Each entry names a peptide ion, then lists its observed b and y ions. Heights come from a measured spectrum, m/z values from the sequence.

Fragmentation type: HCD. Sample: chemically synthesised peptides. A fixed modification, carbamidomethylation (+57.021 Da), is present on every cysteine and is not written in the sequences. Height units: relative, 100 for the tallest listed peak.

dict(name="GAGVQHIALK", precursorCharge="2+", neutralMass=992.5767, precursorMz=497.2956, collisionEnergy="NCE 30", peaks=[(129.066, 39, "b2"), (147.113, 100, "y1"), (186.087, 28, "b3"), (260.197, 20, "y2"), (285.156, 14, "b4"), (331.234, 19, "y3"), (404.756, 11, "y7^2"), (413.214, 6, "b5"), (433.266, 67, "y8^2"), (444.318, 10, "y4"), (468.785, 21, "y9^2"), (550.273, 11, "b6"), (581.377, 27, "y5"), (663.357, 12, "b7"), (709.436, 41, "y6"), (734.394, 21, "b8"), (847.478, 12, "b9"), (865.525, 21, "y8")])

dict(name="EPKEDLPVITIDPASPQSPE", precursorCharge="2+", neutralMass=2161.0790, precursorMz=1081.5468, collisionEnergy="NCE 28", peaks=[(148.060, 3, "y1"), (227.103, 3, "b2"), (245.113, 75, "y2"), (332.145, 34, "y3"), (355.198, 2, "b3"), (460.204, 2, "y4"), (484.240, 3, "b4"), (557.257, 100, "y5"), (599.267, 2, "b5"), (644.289, 20, "y6"), (712.351, 15, "b6"), (803.422, 3, "b15^2"), (809.404, 2, "b7"), (812.378, 45, "y8"), (908.472, 11, "b8"), (915.978, 2, "b17^2"), (927.405, 18, "y9"), (959.494, 4, "b18^2"), (1021.556, 28, "b9"), (1040.490, 4, "y10"), (1122.604, 6, "b10"), (1141.537, 12, "y11"), (1235.688, 13, "b11"), (1254.621, 3, "y12"), (1350.715, 29, "b12"), (1450.742, 5, "y14"), (1518.805, 6, "b14"), (1605.837, 19, "b15"), (1830.948, 3, "b17"), (1917.980, 2, "b18")])

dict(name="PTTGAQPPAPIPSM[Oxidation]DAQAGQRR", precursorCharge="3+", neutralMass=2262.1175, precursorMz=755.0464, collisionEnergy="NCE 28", peaks=[(175.119, 3, "y1"), (199.108, 5, "b2"), (300.155, 2, "b3"), (357.177, 3, "b4"), (393.720, 2, "y7^2"), (428.214, 8, "b5"), (556.273, 22, "b6"), (616.794, 2, "y11^2"), (653.325, 4, "b7"), (721.862, 4, "y13^2"), (750.378, 2, "b8"), (757.381, 3, "y14^2"), (786.433, 3, "y7"), (805.907, 14, "y15^2"), (854.433, 100, "y16^2"), (918.463, 9, "y17^2"), (918.468, 9, "b10"), (953.981, 4, "y18^2"), (982.492, 7, "y19^2"), (1033.016, 6, "y20^2"), (1083.540, 1, "y21^2")])

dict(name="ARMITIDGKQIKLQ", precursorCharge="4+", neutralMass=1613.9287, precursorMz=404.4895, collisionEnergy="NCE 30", peaks=[(147.076, 65, "y1"), (180.097, 1, "b3^2"), (228.146, 74, "b2"), (260.160, 35, "y2"), (287.163, 32, "b5^2"), (359.186, 87, "b3"), (379.250, 10, "y6^2"), (388.255, 35, "y3"), (407.761, 38, "y7^2"), (463.271, 4, "y12^3"), (465.274, 100, "y8^2"), (472.270, 71, "b4"), (490.294, 2, "b13^3"), (501.340, 23, "y4"), (521.816, 35, "y9^2"), (572.340, 21, "y10^2"), (573.318, 60, "b5"), (628.882, 2, "y11^2"), (629.398, 29, "y5"), (686.402, 2, "b6"), (757.493, 3, "y6"), (814.515, 6, "y7"), (929.541, 14, "y8")])

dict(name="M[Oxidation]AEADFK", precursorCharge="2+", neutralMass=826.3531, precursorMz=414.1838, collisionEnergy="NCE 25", peaks=[(147.113, 17, "y1"), (219.080, 21, "b2"), (294.181, 100, "y2"), (348.122, 11, "b3"), (409.208, 7, "y3"), (419.159, 3, "b4"), (480.245, 19, "y4"), (534.186, 16, "b5"), (609.288, 37, "y5"), (680.325, 24, "y6")])

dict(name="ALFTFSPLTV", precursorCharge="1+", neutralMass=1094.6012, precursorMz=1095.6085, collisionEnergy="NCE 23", peaks=[(219.134, 7, "y2"), (429.271, 100, "y4"), (516.303, 45, "y5"), (580.313, 8, "b5"), (663.371, 14, "y6"), (667.345, 41, "b6"), (764.398, 12, "b7"), (764.419, 12, "y7"), (877.482, 20, "b8"), (911.487, 8, "y8"), (978.529, 36, "b9")])

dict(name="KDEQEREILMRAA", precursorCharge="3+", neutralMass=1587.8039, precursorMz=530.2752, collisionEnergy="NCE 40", peaks=[(161.092, 6, "y2"), (244.129, 3, "b2"), (251.119, 1, "b4^2"), (317.193, 6, "y3"), (448.234, 15, "y4"), (458.212, 2, "b7^2"), (480.276, 13, "y8^2"), (514.754, 1, "b8^2"), (544.798, 5, "y9^2"), (561.318, 21, "y5"), (571.296, 2, "b9^2"), (608.827, 19, "y10^2"), (636.816, 3, "b10^2"), (673.348, 44, "y11^2"), (674.402, 12, "y6"), (730.862, 100, "y12^2"), (803.444, 10, "y7")])

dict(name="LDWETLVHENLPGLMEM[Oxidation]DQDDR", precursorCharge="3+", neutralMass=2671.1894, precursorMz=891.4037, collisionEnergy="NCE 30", peaks=[(175.119, 21, "y1"), (229.118, 15, "b2"), (290.146, 42, "y2"), (405.173, 6, "y3"), (415.198, 14, "b3"), (533.231, 27, "y4"), (544.240, 6, "b4"), (619.296, 4, "b10^2"), (648.258, 25, "y5"), (661.771, 100, "y11^2"), (752.875, 5, "b13^2"), (758.372, 4, "b6"), (795.294, 22, "y6"), (857.440, 6, "b7"), (924.336, 42, "y7"), (994.499, 10, "b8"), (1055.377, 44, "y8"), (1123.542, 16, "b9"), (1168.461, 4, "y9"), (1225.482, 17, "y10"), (1237.585, 45, "b10"), (1322.535, 53, "y11"), (1350.669, 52, "b11")])

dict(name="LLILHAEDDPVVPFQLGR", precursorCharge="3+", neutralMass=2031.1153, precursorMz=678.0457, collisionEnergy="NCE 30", peaks=[(175.119, 1, "y1"), (227.175, 5, "b2"), (232.140, 2, "y2"), (310.679, 1, "y5^2"), (340.259, 1, "b3"), (345.224, 3, "y3"), (359.206, 42, "y6^2"), (408.740, 9, "y7^2"), (473.283, 8, "y4"), (506.801, 1, "y9^2"), (510.772, 7, "b9^2"), (559.298, 20, "b10^2"), (590.402, 2, "b5"), (608.832, 1, "b11^2"), (620.352, 10, "y5"), (658.366, 1, "b12^2"), (661.440, 2, "b6"), (717.404, 100, "y6"), (790.482, 2, "b7"), (816.473, 17, "y7"), (903.481, 1, "y16^2"), (905.509, 2, "b8"), (915.541, 2, "y8"), (1012.594, 1, "y9"), (1020.536, 26, "b9"), (1117.589, 5, "b10"), (1216.657, 18, "b11"), (1315.726, 6, "b12")])